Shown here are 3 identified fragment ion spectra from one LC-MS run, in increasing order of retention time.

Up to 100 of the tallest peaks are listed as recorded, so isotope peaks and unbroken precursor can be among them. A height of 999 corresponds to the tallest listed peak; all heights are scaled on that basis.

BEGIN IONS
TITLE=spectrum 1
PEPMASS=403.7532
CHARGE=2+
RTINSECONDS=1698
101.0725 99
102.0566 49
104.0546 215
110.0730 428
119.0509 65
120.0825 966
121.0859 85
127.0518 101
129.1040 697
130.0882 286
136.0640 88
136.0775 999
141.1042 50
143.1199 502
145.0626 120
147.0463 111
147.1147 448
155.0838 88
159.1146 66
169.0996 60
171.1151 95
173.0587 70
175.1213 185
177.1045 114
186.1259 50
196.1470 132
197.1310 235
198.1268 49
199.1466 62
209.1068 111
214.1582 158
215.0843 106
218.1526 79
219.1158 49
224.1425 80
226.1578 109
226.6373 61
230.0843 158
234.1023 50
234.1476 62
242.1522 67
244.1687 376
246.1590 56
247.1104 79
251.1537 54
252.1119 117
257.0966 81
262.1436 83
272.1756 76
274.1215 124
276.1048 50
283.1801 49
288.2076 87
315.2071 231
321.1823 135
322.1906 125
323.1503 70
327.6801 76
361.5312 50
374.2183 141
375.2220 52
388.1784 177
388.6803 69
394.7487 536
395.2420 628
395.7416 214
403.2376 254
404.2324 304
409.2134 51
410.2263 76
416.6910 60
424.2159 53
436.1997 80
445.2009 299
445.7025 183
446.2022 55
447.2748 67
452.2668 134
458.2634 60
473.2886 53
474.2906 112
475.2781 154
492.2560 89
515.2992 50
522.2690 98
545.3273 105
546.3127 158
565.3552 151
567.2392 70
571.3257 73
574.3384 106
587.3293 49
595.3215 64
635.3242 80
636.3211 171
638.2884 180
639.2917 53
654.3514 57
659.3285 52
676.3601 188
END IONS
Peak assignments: y1-H2O at 129.1040, precursor-NH3 2+ at 395.2420, precursor-H2O 2+ at 394.7487, y1 at 147.1147, H immonium at 110.0730, y2 at 244.1687, y1-NH3 at 130.0882, y3 at 315.2071, precursor-NH3 2+ M+1 at 395.7416, b5-NH3 at 546.3127, a2 at 214.1582, y5 at 565.3552, y4 at 452.2668, int(IHA) at 322.1906, b4-H2O at 474.2906, y2-H2O at 226.1578, b5-H2O at 545.3273, a1 at 101.0725, b2-H2O at 224.1425, b2 at 242.1522, y4 2+ at 226.6373, y5 2+ at 283.1801
Peptide: QLIHAPK (firm)
Mods: none; Chemical formula: C37H63N11O9; Monoisotopic mass: 805.4810 Da; Precursor mass error: +13.4 ppm; Intensity explained: 35%; Observed mass: 805.492 Da

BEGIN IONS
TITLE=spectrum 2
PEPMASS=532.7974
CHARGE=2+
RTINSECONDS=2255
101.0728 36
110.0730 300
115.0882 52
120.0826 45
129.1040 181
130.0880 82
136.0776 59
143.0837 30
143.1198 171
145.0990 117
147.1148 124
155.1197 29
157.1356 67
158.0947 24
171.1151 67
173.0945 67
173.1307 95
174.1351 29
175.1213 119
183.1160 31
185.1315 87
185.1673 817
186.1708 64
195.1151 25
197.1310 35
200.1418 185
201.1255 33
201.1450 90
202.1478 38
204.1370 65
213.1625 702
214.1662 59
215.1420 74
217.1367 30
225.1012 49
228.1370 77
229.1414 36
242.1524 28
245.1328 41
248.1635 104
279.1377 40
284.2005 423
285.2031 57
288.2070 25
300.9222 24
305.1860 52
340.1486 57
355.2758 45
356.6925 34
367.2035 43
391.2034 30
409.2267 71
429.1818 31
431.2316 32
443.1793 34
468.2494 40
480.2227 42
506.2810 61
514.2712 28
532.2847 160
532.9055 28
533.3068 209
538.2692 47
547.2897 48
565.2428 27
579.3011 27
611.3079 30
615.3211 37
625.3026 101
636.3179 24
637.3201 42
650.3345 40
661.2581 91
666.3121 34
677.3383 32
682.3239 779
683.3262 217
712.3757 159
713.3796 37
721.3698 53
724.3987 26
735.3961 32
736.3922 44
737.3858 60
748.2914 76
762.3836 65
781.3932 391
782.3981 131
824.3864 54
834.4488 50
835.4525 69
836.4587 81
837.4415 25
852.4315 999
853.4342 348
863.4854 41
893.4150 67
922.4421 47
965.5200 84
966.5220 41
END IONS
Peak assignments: y8 at 852.4315, a2 at 185.1673, y6 at 682.3239, b2 at 213.1625, b3 at 284.2005, y7 at 781.3932, y8 M+1 at 853.4342, y6 M+1 at 683.3262, int(AV-CO) at 143.1198, y7 M+1 at 782.3981, y1 at 175.1213, y5 at 625.3026, int(LA) at 185.1315, y9 at 965.5200, int(AVG) at 228.1370, y3 at 409.2267, int(AV) at 171.1151, int(LA-CO) at 157.1356, a2 M+1 at 186.1708, Y immonium at 136.0776, b2 M+1 at 214.1662, b3 M+1 at 285.2031, y4 at 538.2692, y9 M+1 at 966.5220, y7 2+ at 391.2034, y1-NH3 at 158.0947
Peptide: VLAVGSEAYR (firm)
Mods: none; Chemical formula: C47H77N13O15; Monoisotopic mass: 1063.5662 Da; Precursor mass error: +13.2 ppm; Intensity explained: 58%; Observed mass: 1063.580 Da

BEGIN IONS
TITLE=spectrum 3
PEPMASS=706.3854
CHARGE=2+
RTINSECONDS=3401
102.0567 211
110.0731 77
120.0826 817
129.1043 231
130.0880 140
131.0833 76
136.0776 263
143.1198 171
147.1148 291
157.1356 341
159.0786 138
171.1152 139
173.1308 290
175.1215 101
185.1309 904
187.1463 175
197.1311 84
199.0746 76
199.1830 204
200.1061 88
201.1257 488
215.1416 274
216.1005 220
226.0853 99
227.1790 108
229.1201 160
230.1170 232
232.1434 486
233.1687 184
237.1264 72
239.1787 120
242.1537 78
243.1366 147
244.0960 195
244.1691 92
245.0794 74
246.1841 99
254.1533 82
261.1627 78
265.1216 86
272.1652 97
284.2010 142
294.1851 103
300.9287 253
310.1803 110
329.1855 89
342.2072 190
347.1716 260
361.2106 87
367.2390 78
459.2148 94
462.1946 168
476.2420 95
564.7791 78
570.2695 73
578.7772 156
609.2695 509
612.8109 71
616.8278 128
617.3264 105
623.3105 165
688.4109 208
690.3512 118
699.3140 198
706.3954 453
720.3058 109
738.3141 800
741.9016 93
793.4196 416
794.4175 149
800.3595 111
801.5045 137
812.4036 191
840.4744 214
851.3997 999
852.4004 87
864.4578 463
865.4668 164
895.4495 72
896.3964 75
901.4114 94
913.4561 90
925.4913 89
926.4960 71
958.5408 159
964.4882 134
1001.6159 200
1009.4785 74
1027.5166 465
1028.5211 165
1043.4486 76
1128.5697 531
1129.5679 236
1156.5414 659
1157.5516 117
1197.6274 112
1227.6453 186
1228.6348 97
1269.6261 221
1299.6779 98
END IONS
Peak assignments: F immonium at 120.0826, y1 at 147.1148, b2 at 215.1416, Y immonium at 136.0776, y1-H2O at 129.1043, y7 at 840.4744, E immonium at 102.0567, a2 at 187.1463, y1-NH3 at 130.0880, y10 at 1197.6274, y2 at 294.1851, b4 at 459.2148, b2-H2O at 197.1311
Peptide: LTDELGINYVFK (good)
Mods: none; Chemical formula: C66H102N14O20; Monoisotopic mass: 1410.7395 Da; Precursor mass error: +11.9 ppm; Intensity explained: 15%; Observed mass: 1410.756 Da
Probably co-isolated: LFDEHGITNEIIEFDDGR/3 at m/z 707.34, with y1 at 175.1215, y2 at 232.1434, b2 at 261.1627, y3 at 347.1716, y5 at 609.2695, b6 at 699.3140, y6 at 738.3141, b7 at 812.4036, y7 at 851.3997, b8 at 913.4561, y8 at 964.4882, b10 at 1156.5414, b11 at 1269.6261

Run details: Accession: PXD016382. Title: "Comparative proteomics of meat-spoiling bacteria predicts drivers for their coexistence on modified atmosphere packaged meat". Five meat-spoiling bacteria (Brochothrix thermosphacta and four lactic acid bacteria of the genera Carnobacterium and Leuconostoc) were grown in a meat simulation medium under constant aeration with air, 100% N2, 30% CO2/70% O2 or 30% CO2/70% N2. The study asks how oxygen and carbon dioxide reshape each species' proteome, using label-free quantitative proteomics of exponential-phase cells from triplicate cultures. Sample details: material: bacterial cells; medium: meat simulation medium; time: exponential growth phase. Enzyme used for proteolysis: trypsin. Mass spectrometer Q Exactive HF-X, fragmentation HCD.